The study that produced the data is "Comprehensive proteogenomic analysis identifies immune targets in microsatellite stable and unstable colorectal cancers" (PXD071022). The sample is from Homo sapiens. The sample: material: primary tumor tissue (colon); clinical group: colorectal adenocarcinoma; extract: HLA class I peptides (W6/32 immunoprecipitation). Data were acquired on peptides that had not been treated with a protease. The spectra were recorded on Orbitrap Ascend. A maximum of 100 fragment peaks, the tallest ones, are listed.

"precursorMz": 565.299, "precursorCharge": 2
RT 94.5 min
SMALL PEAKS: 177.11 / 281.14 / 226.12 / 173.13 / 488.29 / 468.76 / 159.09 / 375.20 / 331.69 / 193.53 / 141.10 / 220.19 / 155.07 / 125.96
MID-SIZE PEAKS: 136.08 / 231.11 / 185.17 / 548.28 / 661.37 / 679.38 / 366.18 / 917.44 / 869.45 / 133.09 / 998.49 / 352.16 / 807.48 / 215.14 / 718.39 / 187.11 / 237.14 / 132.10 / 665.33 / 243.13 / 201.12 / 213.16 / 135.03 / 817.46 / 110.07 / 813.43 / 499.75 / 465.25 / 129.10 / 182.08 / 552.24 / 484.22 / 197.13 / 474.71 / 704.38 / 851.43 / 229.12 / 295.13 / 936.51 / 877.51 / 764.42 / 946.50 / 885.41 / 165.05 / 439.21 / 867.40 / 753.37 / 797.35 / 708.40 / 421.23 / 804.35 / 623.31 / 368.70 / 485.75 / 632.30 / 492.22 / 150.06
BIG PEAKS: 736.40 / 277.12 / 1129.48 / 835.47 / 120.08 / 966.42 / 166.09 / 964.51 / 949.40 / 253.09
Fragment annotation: 110.07 is imm(H), 120.08 is imm(F), 166.09 is y1+, 197.13 is LT-H2O internal, 201.12 is DL-CO internal, 215.14 is LT internal, 229.12 is DL internal, 237.14 is b2+, 253.09 is HD internal, 277.12 is y2-H2O+, 295.13 is y2+, 352.16 is b3+, 366.18 is HDL internal, 368.70 is b7++, 465.25 is b4+, 548.28 is b5-H2O+, 661.37 is b6-H2O+, 679.38 is b6+, 708.40 is a7+, 718.39 is b7-H2O+, 736.40 is b7+, 807.48 is a8+, 817.46 is b8-H2O+, 835.47 is b8+, 936.51 is a9+, 946.50 is b9-H2O+, 964.51 is b9+
Plausible peptides: {"VHDLTIGVEF": "99%"}
Modifications: none | Formula: C52H80N12O16 | Monoisotopic mass: 1128.5815 Da | Share of listed intensity explained: 54% | Cleavages seen: 7 of 9 | Neutral mass: 1128.583 Da